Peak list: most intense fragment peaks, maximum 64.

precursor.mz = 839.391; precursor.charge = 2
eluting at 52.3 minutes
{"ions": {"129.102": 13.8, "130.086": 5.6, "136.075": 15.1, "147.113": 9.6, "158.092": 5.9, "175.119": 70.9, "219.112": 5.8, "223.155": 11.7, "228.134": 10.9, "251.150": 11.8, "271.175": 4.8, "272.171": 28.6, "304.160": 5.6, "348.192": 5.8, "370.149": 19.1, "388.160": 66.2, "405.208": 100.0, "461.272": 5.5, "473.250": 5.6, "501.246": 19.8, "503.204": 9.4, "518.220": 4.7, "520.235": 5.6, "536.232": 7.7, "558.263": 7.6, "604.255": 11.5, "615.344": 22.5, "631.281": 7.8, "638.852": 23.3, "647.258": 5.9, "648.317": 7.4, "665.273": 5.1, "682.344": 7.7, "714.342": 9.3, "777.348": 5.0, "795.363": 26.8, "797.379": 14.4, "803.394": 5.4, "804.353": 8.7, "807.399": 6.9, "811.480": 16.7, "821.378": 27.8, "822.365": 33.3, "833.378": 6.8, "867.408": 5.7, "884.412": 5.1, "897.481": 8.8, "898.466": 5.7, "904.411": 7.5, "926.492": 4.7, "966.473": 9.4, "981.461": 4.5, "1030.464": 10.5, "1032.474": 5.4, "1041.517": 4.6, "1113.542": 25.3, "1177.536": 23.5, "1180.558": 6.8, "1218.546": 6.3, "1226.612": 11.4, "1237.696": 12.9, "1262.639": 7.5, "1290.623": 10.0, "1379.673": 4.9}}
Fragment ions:
mz,ion
147.113,y1 +K
461.272,y5
867.408,y8 +QM(ox)M
1030.464,y9 +Y
1177.536,y10 +F
1290.623,y11 +I
714.342,y12^2 +H
388.160,b3 +SYH
501.246,b4 +I
648.317,b5 +F
129.102,y1-18
130.086,y1-17
966.473,y9-64
1113.542,y10-64
682.344,y12-64^2
370.149,b3-18
473.250,a4
228.134,GAV internal
136.075,imm(Y)
Top hit: SYHIFYQM(ox)MSGAVK
Match probability: 55%
Close rivals: SYHIFYQMM(ox)SGAVK (45%)
Precursor neutral mass: 1676.767 Da

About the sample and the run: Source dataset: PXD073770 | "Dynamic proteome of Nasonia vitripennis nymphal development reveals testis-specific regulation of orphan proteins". The sample was sourced from Nasonia vitripennis. The enzyme used for digestion was trypsin. The instrument used was Q Exactive HF.